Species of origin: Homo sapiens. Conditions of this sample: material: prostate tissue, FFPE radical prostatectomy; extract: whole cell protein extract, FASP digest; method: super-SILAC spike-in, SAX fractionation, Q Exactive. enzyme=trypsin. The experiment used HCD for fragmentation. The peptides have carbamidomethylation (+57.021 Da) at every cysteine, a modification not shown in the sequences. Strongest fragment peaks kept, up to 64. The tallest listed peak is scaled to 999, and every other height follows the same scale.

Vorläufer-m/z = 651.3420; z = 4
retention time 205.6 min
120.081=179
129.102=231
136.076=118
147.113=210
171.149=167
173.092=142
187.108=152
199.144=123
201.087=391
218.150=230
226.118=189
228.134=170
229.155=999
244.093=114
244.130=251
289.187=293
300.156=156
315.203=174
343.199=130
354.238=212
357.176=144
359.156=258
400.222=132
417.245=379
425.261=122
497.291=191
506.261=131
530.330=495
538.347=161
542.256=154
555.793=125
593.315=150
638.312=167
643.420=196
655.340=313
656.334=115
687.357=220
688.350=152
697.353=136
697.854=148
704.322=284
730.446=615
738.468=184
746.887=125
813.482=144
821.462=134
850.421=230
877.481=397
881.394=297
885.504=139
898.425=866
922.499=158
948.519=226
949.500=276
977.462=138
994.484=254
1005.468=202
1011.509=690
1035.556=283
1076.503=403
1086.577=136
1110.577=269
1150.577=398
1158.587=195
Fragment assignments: 147.113: y1+ +K; 218.150: y2+ +A; 289.187: y3+ +A; 417.245: y4+ +Q; 530.330: y5+ +I; 643.420: y6+ +L; 730.446: y7+ +S; 877.481: y8+ +M(+15.99); 948.519: y9+ +A; 1035.556: y10+ +S; 1150.577: y11+ +D; 697.353: y14++ +SGV; 746.887: y15++ +V; 201.087: b2+ +AE; 300.156: b3+ +V; 542.256: b5+ +QN; 655.340: b6+ +L; 898.425: b9+ +GGE; 1011.509: b10+ +L; 1110.577: b11+ +V; 129.102: y1-H2O+; 400.222: y4-NH3+; 813.482: y8-CH4SO+; 1086.577: y11-CH4SO+; 688.350: y14-H2O++; 638.312: b6-NH3+; 881.394: b9-NH3+; 994.484: b10-NH3+; 173.092: a2+; 171.149: int VV-CO; 187.108: int VS; 199.144: int VV; 226.118: int VSG-H2O; 228.134: int VQ; 244.093: int GGE; 244.130: int VSG; 343.199: int VVSG; 357.176: int EVQ; 359.156: int SGVD; 697.854: y14++ 13C
Interpretation: AEVQNLGGELVVSGVDSAM(+15.99)SLIQAAK
Match probability: 99%
Monoisotopic mass: 2601.3320 Da
Error: +2.7 ppm
From protein: Catenin alpha-1 (CTNNA1, P35221)
Observed mass: 2601.339 Da